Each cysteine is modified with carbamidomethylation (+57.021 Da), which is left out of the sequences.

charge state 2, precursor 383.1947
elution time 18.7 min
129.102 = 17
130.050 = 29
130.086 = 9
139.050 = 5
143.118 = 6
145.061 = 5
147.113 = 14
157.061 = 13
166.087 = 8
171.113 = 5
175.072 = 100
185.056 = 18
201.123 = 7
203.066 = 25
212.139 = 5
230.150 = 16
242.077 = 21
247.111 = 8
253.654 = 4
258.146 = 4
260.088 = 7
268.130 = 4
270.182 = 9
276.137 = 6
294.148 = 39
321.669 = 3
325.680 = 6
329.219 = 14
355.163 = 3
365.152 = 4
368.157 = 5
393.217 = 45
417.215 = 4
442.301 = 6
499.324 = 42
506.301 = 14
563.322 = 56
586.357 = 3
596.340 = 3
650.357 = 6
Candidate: DSGLVM(ox)K
Assignment confidence: 99%
PTMs: oxidation on M6
Calculated monoisotopic mass: 764.3738 Da
Bonds covered: 6 of 6
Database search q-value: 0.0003
Protein match: Glucoamylase (glaA, P36914)
Species: Aspergillus oryzae
Order taken from the database: none
Matched peaks: 129.102 (y1-H2O), 130.086 (y1-NH3), 143.118 (internal GL-CO), 145.061 (internal SG), 147.113 (y1), 171.113 (internal GL), 175.072 (a2), 185.056 (b2-H2O), 203.066 (b2), 230.150 (y2-CH4SO), 242.077 (b3-H2O), 247.111 (internal VM(ox)), 253.654 (y4^2), 258.146 (internal SGL), 260.088 (b3), 270.182 (internal GLV), 276.137 (y2-H2O), 294.148 (y2), 325.680 (y6^2), 329.219 (y3-CH4SO), 355.163 (b4-H2O), 393.217 (y3), 417.215 (internal GLVM(ox)), 442.301 (y4-CH4SO), 499.324 (y5-CH4SO), 506.301 (y4), 563.322 (y5), 586.357 (y6-CH4SO), 650.357 (y6)

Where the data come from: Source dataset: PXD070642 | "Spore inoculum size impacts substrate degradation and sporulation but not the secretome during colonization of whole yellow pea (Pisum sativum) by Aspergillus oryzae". Organisms in this study: Lathyrus oleraceus and Aspergillus oryzae RIB40. Sample conditions: material: aqueous extract of colonized pea; time: 7 days; medium: whole yellow pea (solid-state fermentation). Digest: trypsin. Instrument used: Orbitrap Exploris 480.